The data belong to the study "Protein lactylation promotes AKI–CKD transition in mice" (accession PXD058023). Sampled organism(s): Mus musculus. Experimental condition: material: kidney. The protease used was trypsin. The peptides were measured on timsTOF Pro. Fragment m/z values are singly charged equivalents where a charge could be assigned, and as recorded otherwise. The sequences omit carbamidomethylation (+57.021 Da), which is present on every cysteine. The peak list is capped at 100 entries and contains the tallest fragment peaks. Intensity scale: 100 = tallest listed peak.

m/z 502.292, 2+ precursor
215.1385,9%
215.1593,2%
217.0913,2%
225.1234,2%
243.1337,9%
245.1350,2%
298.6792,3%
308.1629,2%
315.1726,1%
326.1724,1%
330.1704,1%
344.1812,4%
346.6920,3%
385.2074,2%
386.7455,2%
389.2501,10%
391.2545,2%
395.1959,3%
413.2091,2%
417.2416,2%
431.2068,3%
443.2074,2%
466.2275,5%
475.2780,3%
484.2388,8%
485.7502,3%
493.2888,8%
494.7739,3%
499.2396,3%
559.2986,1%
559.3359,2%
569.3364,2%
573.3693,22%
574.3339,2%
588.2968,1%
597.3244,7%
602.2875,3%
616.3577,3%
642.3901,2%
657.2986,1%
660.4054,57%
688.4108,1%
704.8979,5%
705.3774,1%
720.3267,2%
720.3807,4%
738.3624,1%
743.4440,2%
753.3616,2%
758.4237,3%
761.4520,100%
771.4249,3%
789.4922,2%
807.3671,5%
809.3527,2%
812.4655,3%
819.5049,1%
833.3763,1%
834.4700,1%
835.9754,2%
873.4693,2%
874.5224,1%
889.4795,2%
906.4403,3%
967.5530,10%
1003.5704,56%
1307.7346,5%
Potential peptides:
- EITSAIK[hydroxyisobutyryl]R [90%]
Modifications: hydroxyisobutyrylation on K7
From protein: Methylmalonyl-CoA mutase, mitochondrial (Mmut, P16332)
Observed mass: 1002.569 Da
Order not fixed by the main ion series: A5-I6, K7-R8
Marked peaks:
215.1385	a2
225.1234	b2-H2O
243.1337	b2
326.1724	b3-H2O
344.1812	b3
389.2501	y2
413.2091	b4-H2O
431.2068	b4
484.2388	b5-H2O
493.2888	precursor-H2O²⁺
573.3693	y4
597.3244	b6-H2O
642.3901	y5-H2O
660.4054	y5
743.4440	y6-H2O
761.4520	y6
874.5224	y7
1003.5704	precursor